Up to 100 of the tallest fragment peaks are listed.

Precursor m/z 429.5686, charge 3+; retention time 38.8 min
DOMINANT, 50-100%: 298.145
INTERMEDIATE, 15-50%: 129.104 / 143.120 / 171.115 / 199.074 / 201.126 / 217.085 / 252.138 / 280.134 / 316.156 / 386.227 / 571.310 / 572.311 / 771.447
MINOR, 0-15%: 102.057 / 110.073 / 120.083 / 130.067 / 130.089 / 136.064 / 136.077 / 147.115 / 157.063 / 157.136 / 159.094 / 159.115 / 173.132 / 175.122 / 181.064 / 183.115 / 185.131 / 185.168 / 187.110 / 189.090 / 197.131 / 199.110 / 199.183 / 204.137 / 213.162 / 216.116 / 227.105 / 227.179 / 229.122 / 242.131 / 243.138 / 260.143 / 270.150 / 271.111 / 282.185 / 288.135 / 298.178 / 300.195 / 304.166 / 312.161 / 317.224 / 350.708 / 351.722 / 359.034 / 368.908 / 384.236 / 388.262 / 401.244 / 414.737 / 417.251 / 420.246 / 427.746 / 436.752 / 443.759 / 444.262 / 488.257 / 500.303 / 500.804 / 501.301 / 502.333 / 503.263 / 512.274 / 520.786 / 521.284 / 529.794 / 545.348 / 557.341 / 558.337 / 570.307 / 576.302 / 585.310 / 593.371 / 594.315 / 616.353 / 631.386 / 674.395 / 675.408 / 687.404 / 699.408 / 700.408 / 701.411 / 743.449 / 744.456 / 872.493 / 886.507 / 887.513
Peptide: VEWTPEKIER 0.99
Calculated monoisotopic mass: 1285.6667 Da
Precursor error: +13.4 ppm
Explained intensity: 25%
Backbone bonds with an ion: 9 of 9
Species: Brochothrix thermosphacta
Ion assignments: 102.06 -> Imm-E | 159.09 -> Imm-W | 175.12 -> y1 | 201.13 -> a2 | 229.12 -> b2 | 304.17 -> y2 | 386.23 -> y6²⁺ | 417.25 -> y3 | 427.75 -> y7-H2O²⁺ | 436.75 -> y7²⁺ | 520.79 -> y8-H2O²⁺ | 521.28 -> y8-NH3²⁺ | 529.79 -> y8²⁺ | 545.35 -> y4 | 585.31 -> y9-H2O²⁺ | 594.32 -> y9²⁺ | 674.40 -> y5 | 771.45 -> y6 | 872.49 -> y7

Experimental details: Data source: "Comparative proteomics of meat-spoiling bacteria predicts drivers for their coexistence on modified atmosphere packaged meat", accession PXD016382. Experimental condition: material: bacterial cells; medium: meat simulation medium; time: exponential growth phase. The digestion used trypsin. Acquired on Q Exactive HF-X with HCD.